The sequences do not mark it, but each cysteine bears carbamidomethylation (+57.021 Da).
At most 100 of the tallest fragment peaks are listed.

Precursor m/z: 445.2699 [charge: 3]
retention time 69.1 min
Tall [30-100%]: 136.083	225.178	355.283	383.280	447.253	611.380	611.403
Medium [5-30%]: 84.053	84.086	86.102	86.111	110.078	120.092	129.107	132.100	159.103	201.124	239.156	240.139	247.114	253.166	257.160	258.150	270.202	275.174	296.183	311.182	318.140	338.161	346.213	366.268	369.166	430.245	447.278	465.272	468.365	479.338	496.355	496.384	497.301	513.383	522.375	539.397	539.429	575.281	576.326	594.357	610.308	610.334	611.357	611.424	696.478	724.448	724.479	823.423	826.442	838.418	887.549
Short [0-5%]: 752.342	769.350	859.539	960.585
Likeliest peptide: RLLLDLYTAQK
Probability: 99%
PTMs: none
Precursor mass error: +8.5 ppm
Share of listed intensity explained: 42%
Neutral mass: 1332.788 Da
Order not fixed by the main ion series: R1-L2
Explained peaks: 611.380 is b5 | 383.280 is b3 | 447.253 is y4 | 355.283 is a3 | 346.213 is y3 | 258.150 is y2-NH3 | 253.166 is b2-NH3 | 724.479 is b6 | 270.202 is b2 | 496.355 is b4 | 594.357 is b10++ | 610.308 is y5 | 257.160 is y2-H2O | 275.174 is y2 | 468.365 is a4 | 696.478 is a6 | 479.338 is b4-NH3 | 430.245 is y4-NH3 | 838.418 is y7 | 887.549 is b7 | 859.539 is a7

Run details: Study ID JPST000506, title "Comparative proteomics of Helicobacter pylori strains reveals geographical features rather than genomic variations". The sample: organism: Helicobacter pylori. Protein cleavage by trypsin.